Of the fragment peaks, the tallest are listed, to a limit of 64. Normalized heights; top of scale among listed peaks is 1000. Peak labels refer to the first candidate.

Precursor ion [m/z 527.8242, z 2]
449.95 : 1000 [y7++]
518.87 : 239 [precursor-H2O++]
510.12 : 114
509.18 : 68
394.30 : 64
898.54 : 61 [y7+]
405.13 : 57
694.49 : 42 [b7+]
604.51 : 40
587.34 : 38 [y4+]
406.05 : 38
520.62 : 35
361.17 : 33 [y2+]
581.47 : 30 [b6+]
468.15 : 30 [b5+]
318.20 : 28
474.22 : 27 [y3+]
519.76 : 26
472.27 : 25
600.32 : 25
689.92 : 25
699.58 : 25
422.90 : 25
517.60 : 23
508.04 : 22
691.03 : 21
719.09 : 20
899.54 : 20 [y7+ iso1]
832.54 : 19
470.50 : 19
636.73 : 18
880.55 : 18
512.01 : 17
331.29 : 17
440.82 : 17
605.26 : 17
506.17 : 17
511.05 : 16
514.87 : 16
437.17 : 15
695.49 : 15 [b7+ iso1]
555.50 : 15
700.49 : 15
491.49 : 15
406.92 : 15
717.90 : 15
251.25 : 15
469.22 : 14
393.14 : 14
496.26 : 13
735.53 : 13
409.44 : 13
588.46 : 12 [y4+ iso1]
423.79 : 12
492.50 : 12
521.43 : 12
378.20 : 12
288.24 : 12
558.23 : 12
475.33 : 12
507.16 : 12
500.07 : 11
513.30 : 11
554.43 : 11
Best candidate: GVPTLILWR
Confidence: very strong
Modified residues: none; Chemical formula: C51H83N13O11; Monoisotopic mass: 1053.6335 Da; Error: +0.3 ppm; Matched intensity: 57%; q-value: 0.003; Protein match: Thioredoxin domain-containing protein (KP509_31G065000, A0A8T2R0Z6); Species: Ceratopteris richardii; Neutral mass: 1053.634 Da; Residues whose order the peaks leave open: G1-V2, P3-L5, W8-R9

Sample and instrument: The sample was sourced from Ceratopteris richardii. Experimental condition: run type: fraction series; material: frond extract; extract: native extract, size exclusion chromatography. Digestion protease: trypsin. Instrument used: Orbitrap Fusion. Low-resolution MS/MS; allow 0.5 m/z on fragment masses.